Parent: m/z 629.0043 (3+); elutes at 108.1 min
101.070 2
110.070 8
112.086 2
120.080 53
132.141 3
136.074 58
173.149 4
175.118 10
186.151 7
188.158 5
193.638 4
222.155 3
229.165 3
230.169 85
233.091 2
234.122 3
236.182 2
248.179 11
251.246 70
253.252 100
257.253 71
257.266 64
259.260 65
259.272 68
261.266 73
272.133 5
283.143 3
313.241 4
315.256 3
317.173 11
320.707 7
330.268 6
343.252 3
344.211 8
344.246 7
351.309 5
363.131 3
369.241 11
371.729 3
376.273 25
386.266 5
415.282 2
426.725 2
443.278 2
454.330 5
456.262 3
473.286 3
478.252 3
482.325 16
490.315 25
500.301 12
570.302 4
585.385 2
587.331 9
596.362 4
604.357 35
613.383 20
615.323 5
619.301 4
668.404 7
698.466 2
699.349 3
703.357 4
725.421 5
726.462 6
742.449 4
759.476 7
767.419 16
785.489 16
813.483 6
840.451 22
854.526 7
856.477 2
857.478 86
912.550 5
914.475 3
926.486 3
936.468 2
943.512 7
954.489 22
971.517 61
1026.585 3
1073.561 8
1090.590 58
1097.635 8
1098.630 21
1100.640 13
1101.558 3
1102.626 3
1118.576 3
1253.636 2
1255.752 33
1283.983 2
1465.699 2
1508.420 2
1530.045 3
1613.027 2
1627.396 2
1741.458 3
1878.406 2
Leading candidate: (+229.16)-RLWGDNFYNNK(+229.16)
Confidence: 0.99
Monoisotopic mass: 1884.0048 Da; Cleavages seen: 8 of 10; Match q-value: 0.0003; Source protein: Elongation factor 2 (MGAL_10B026869, A0A8B6EYD8); Protein's organism: Mytilus galloprovincialis; Observed mass: 1883.991 Da; Order not shown by the fragments: L2-G4
Fragment assignments: {"y1": 376.27, "y2": 490.32, "y3": 604.36, "y4": 767.42, "b1": 386.27, "b1^2+": 193.64, "b4": 742.45, "b4^2+": 371.73, "b5": 857.48, "b6": 971.52, "b7": 1118.58, "y2-NH3": 473.29, "y3-NH3": 587.33, "b2-NH3": 482.33, "b3-NH3": 668.40, "b4-NH3": 725.42, "b5-NH3": 840.45, "b6-NH3": 954.49, "b7-NH3": 1101.56, "a7": 1090.59, "immonium R-NH3": 112.09, "immonium F": 120.08, "immonium Y": 136.07, "cleaved tag": 230.17}
Probably co-isolated: (+229.16)-NVGLIQLNR/2 at m/z 628.38, with y1 175.12, b2 443.28, b3 500.30, b4 613.38, b5 726.46, y7 813.48, b6 854.53, y8 912.55

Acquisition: The sample material stems from Mytilus galloprovincialis. Experimental condition: material: oocytes; multiplexed conditions: seawater control, DMSO 1.5 M, ethylene glycol 1.5 M, each cryoprotectant with flash freezing or monitored slow freezing; fraction: 7. Enzyme used for proteolysis: trypsin. Tandem mass spectra were obtained on LTQ Orbitrap Elite.